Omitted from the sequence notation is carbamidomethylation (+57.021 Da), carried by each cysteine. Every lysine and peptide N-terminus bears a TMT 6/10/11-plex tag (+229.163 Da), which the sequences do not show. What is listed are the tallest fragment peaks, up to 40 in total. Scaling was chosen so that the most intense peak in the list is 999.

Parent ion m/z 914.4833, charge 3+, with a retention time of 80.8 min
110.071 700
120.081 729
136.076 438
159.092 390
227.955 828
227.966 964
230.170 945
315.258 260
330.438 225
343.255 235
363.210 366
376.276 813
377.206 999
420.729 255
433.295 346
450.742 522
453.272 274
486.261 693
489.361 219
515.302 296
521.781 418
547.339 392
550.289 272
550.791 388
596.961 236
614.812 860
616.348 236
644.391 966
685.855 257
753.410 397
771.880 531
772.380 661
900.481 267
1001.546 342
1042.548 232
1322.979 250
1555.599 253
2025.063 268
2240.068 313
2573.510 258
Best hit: IGDTHFAAGEWAGVVLDEPNGK 99%
Theoretical neutral mass: 2740.4226 Da | Precursor error: +2.0 ppm | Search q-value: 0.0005 | Termini: one end was not made by the enzyme | Order not shown by the fragments: G2-D3, W11-G13, L16-E18
Fragment assignments: 377.206 = b5++; 644.391 = y4; 230.170 = intact tag; 614.812 = b10++; 376.276 = y1; 120.081 = imm(F); 110.071 = imm(H); 486.261 = b7++; 772.380 = b13++ isotope; 771.880 = b13++; 450.742 = b6++; 521.781 = b8++; 753.410 = b5; 547.339 = y3; 159.092 = imm(W); 433.295 = y2; 1001.546 = y7; 515.302 = b3; 550.289 = b9++; 900.481 = b6; 315.258 = a1; 616.348 = b4; 343.255 = b1; 1042.548 = b8

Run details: Sampled organism(s): Drosophila melanogaster. Conditions of this sample: material: embryos; time: 18-24 h after egg laying; extract: anti-HA immunoprecipitation; mixed conditions: BRWD3-HA IP and Oregon-R control IP, 3 replicates each. Proteins were cut into peptides with trypsin. Spectra were recorded on Orbitrap Fusion using HCD fragmentation.